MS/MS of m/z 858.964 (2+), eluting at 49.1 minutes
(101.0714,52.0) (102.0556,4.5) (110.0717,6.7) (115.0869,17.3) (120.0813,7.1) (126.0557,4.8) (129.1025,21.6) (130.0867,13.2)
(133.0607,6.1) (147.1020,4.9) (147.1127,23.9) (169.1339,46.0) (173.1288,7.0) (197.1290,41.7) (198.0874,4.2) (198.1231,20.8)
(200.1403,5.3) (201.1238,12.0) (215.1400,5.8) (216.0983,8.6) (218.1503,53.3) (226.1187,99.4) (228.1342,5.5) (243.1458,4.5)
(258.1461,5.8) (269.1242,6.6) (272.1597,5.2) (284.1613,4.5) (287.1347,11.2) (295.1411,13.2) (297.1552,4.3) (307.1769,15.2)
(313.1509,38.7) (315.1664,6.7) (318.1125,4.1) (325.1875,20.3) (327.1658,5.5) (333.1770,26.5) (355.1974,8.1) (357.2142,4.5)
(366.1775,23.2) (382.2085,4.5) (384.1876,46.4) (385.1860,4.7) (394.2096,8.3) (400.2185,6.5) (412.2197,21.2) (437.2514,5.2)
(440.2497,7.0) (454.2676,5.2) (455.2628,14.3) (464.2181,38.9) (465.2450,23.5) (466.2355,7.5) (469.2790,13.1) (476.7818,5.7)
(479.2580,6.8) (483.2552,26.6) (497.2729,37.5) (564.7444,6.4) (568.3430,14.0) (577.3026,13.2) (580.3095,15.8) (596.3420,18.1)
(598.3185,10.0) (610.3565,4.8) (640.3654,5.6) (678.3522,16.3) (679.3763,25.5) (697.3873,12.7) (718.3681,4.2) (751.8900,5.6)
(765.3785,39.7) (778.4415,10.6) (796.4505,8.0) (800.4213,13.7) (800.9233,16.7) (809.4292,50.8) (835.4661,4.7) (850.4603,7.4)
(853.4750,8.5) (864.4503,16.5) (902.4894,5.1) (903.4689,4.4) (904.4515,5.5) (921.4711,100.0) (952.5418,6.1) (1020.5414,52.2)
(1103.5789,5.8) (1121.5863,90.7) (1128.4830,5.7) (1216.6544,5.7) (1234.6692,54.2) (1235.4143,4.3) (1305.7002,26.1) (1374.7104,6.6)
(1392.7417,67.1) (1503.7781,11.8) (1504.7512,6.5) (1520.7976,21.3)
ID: VPQSALTVGVSTIMDAK, 99%
PTMs: none | Matched intensity: 86% | Bond coverage: 16 of 16 | Precursor neutral mass: 1715.913 Da
Annotation: y1 (147.11), y2 (218.15), y3 (333.18), y4 (464.22), y5 (577.30), y6 (678.35), y7 (765.38), y8 (864.45), y9 (921.47), y10 (1020.54), y11 (1121.59), y12 (1234.67), y13 (1305.70), y14 (1392.74), y15 (1520.80), y16 2+ (809.43), b2 (197.13), b3 (325.19), b4 (412.22), b5 (483.26), b6 (596.34), b7 (697.39), b8 (796.45), b9 (853.48), b10 (952.54), y1-H2O (129.10), y1-NH3 (130.09), y2-H2O (200.14), y2-NH3 (201.12), y3-H2O (315.17), y9-H2O (903.47), y9-NH3 (904.45), y11-H2O (1103.58), y12-H2O (1216.65), y15-NH3 (1503.78), y15-H2O 2+ (751.89), y16-H2O 2+ (800.42), y16-NH3 2+ (800.92), b3-H2O (307.18), b4-H2O (394.21), b5-H2O (465.25), b7-H2O (679.38), b8-H2O (778.44), b9-H2O (835.47), a2 (169.13), a5 (455.26), a6 (568.34), int QS-H2O (198.09), int PQ-CO (198.12), int LT (215.14), int QS (216.10), int PQ (226.12), int TVG (258.15), int QSA-H2O (269.12), int SAL (272.16), int QSA (287.13), int PQS-H2O (295.14), int PQS (313.15), int MDA (318.11), int TVGV (357.21), int PQSA (384.19), int QSAL (400.22), int PQSAL (497.27), int PQSALT (598.32), imm. Q (101.07)

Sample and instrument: Proteolytic enzyme: trypsin. Which instrument and fragmentation? Q Exactive HF and HCD.